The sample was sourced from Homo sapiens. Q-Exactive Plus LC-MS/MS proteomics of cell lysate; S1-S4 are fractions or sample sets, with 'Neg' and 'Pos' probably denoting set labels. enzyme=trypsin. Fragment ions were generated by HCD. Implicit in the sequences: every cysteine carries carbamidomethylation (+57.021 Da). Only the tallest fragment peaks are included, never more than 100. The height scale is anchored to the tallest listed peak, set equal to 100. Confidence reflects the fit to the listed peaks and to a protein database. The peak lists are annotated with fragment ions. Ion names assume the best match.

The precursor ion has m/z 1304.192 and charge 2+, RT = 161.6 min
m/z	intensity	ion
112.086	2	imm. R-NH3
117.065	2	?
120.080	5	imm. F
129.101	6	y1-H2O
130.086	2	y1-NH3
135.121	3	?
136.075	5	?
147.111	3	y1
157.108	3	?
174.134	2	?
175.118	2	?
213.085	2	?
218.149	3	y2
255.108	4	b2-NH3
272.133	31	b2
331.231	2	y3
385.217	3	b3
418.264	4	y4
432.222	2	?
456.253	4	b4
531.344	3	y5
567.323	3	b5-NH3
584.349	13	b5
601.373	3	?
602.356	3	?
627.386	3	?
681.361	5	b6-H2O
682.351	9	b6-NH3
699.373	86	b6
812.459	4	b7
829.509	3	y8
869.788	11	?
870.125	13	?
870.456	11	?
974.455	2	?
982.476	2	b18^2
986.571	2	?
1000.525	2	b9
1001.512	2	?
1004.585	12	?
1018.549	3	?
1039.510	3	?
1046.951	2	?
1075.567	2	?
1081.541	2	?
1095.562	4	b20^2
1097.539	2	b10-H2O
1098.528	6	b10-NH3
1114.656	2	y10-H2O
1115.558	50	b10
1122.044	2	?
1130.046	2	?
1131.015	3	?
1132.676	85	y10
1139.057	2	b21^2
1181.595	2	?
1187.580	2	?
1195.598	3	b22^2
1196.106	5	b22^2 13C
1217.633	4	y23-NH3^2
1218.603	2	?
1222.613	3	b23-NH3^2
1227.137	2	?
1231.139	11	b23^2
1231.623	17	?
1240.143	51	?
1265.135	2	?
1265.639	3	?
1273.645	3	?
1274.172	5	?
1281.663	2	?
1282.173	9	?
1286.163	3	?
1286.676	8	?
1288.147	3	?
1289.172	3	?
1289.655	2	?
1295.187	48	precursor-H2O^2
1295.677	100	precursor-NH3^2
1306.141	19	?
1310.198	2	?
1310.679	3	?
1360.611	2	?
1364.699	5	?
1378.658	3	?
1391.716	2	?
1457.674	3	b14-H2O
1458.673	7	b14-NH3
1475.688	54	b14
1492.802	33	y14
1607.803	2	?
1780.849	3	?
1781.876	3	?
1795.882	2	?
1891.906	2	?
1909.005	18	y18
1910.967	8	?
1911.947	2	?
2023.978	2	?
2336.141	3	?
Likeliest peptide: RDLAKDITSDTSGDFRNALLSLAK 99%
PTMs: none; Cleavages seen: 16 of 23; Source protein: Annexin A1 (ANXA1, P04083); Position in protein: 162-185; Observed mass: 2606.369 Da; Order not shown by the fragments: R1-D2, T8-S9, T11-D14, F15-R16, N17-A18